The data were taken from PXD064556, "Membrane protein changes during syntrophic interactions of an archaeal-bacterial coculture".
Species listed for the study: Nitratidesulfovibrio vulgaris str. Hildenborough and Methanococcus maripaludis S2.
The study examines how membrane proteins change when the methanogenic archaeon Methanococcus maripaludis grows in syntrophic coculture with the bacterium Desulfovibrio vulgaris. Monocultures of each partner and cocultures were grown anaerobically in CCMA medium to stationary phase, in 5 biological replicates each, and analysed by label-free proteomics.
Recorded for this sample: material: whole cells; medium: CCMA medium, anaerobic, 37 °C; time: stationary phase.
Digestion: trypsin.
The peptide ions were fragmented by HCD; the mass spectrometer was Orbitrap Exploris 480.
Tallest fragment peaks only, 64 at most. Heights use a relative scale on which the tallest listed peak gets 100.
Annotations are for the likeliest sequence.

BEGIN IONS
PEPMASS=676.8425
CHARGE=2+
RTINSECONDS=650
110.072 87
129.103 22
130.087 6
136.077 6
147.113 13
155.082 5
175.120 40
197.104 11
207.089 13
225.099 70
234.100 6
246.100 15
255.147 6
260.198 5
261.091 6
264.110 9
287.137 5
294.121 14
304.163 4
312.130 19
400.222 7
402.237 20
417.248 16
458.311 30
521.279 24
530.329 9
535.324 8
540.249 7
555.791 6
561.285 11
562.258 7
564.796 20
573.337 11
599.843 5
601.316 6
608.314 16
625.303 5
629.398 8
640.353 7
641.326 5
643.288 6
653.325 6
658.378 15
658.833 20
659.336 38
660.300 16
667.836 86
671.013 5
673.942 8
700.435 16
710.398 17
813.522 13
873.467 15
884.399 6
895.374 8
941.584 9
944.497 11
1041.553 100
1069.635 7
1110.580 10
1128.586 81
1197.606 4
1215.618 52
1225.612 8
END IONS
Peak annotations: 110.072 is immonium H, 136.077 is immonium Y, 175.120 is y1, 197.104 is a2, 207.089 is b2-H2O, 225.099 is b2, 294.121 is b3-H2O, 312.130 is b3, 458.311 is y4, 521.279 is y9^2, 540.249 is b10^2, 555.791 is y10-H2O^2, 564.796 is y10^2, 573.337 is y5, 608.314 is y11^2, 643.288 is b6, 667.836 is prec-H2O^2, 710.398 is y6, 873.467 is y7, 895.374 is b8, 944.497 is y8, 1041.553 is y9, 1110.580 is y10-H2O, 1128.586 is y10, 1197.606 is y11-H2O, 1215.618 is y11
Proposed peptides:
  HSSPAYHDALVR	confident
Modified residues: none; Monoisotopic mass: 1351.6633 Da; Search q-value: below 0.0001; Organism: Nitratidesulfovibrio vulgaris; Order taken from the database: A9-L10